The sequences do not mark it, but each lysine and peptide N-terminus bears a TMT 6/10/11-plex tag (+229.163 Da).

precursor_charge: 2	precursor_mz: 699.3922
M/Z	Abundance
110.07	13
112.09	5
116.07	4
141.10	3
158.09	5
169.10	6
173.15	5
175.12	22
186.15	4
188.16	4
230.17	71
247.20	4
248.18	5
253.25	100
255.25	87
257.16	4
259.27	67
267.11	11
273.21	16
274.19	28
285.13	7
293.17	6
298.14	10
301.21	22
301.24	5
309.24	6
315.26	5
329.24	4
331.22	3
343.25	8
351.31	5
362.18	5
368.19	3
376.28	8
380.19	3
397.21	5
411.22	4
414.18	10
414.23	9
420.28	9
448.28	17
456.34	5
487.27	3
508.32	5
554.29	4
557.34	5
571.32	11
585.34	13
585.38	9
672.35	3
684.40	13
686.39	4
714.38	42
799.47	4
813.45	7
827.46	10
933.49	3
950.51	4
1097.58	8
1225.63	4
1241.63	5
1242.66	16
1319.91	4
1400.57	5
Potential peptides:
1) AFHELPAEVR | 99%
Elemental formula: C61[13C]4H101N16[15N]O17 | Backbone bonds with an ion: 7 of 9 | Protein match: Fe2OG dioxygenase domain-containing protein (KIW84_061262, A0A9D4W1Y6) | Residues: 115-124 | Neutral mass: 1396.770 Da | Order taken from the database: P6-E8
Peak annotations: 230.17 cleaved tag | 714.38 b4 | 274.19 y2 | 175.12 y1 | 301.21 b1 | 448.28 b2 | 273.21 a1 | 110.07 H immonium | 585.34 b3 | 684.40 y6 | 571.32 y5 | 298.14 internal PAE | 414.18 internal FHE | 827.46 b5 | 414.23 b5^2 | 420.28 a2 | 1097.58 y9 | 813.45 y7 | 397.21 internal PAEV | 158.09 y1-NH3 | 112.09 R-NH3 immonium | 362.18 internal HEL-H2O | 557.34 a3 | 257.16 y2-NH3 | 950.51 y8 | 799.47 a5 | 411.22 internal ELPA | 554.29 y5-NH3 | 686.39 a4 | 933.49 y8-NH3 | 380.19 internal HEL

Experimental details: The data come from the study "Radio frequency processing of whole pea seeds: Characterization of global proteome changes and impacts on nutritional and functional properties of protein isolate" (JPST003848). Organism(s): Lathyrus oleraceus subsp. oleraceus. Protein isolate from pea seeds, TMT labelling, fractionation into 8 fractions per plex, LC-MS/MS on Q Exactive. Experimental condition: material: seed protein isolate. Digestion was done with trypsin. MS instrument: Q Exactive.